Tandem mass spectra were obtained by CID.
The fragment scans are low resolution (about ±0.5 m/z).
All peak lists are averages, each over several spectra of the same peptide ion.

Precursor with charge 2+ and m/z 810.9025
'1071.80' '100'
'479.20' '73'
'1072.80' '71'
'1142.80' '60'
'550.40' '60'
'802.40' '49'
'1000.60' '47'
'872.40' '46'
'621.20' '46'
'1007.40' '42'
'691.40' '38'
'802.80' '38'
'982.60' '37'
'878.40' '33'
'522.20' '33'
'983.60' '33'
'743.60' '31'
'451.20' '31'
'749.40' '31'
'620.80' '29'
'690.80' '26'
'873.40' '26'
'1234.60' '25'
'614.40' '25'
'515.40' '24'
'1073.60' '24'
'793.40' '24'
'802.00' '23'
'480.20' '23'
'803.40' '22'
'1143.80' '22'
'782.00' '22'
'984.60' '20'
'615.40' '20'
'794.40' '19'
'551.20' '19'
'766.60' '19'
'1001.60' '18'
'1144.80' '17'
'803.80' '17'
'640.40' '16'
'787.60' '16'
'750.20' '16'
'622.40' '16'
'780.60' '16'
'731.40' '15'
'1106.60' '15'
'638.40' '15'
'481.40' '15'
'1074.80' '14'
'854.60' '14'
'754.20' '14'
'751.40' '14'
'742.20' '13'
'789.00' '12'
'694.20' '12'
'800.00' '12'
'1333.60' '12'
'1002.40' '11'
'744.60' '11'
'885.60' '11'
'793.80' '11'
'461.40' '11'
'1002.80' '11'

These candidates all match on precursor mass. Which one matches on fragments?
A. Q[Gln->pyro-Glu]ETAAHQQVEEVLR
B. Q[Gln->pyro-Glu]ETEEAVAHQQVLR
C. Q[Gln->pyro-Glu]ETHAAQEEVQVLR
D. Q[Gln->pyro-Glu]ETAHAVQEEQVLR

C, which is Q[Gln->pyro-Glu]ETHAAQEEVQVLR.

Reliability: firm, 99%
Peak annotations: y9 1071.80, b4 479.20, y9+i 1072.80, y10 1142.80, b5 550.40, y8 1000.60, y7 872.40, b6 621.20, b9 1007.40, precursor-NH3²⁺ 802.80, b8 878.40, y6 743.60, a4 451.20, b7 749.40, y7+i 873.40, b11 1234.60, y5 614.40, y4 515.40, precursor-H2O²⁺ 802.00, b4+i 480.20, y10+i 1143.80, y8+i 1001.60, y11²⁺ 640.40, b7-H2O 731.40, b10 1106.60, b12 1333.60, y6+i 744.60